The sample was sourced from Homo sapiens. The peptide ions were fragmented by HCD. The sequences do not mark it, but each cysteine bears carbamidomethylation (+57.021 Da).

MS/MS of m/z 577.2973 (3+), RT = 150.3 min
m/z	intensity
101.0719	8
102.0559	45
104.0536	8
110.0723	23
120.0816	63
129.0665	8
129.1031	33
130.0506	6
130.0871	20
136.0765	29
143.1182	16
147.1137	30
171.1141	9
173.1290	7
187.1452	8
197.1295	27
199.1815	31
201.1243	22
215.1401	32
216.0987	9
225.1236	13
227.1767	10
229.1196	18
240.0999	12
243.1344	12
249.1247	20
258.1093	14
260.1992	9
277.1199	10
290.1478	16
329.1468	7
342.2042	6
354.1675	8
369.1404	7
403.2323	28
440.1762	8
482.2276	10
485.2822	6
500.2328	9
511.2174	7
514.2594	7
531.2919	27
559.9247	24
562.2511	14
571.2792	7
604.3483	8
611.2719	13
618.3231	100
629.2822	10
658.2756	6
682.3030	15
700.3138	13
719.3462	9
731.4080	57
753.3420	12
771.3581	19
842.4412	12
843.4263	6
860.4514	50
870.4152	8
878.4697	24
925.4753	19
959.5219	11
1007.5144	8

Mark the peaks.
imm Q at 101.07 | a1 at 102.06 | internal-AV-CO at 143.12 | internal-AV at 171.11 | internal-LS-CO at 173.13 | internal-LS at 201.12 | a2 at 215.14 | internal-SQ at 216.10 | b2-H2O at 225.12 | internal-VE at 229.12 | internal-EQ-H2O at 240.10 | b2 at 243.13 | internal-EQ at 258.11 | y2 at 290.15 | internal-QEA at 329.15 | internal-VEL at 342.20 | b3-H2O at 354.17 | y3 at 403.23 | b4-H2O at 482.23 | internal-SQLR at 485.28 | b4 at 500.23 | y4-NH3 at 514.26 | y4 at 531.29 | b5-H2O at 611.27 | y5 at 618.32 | b5 at 629.28 | b6-H2O at 682.30 | b6 at 700.31 | y6 at 731.41 | b7-H2O at 753.34 | b7 at 771.36 | y7-H2O at 842.44 | y7-NH3 at 843.43 | y7 at 860.45 | b8 at 870.42 | y8 at 959.52

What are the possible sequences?
EIEQEAAVELSQLRD, very strong

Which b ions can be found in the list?
b2, b4, b5, b6, b7 and b8.

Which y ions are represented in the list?
y2, y3, y4, y5, y6, y7 and y8.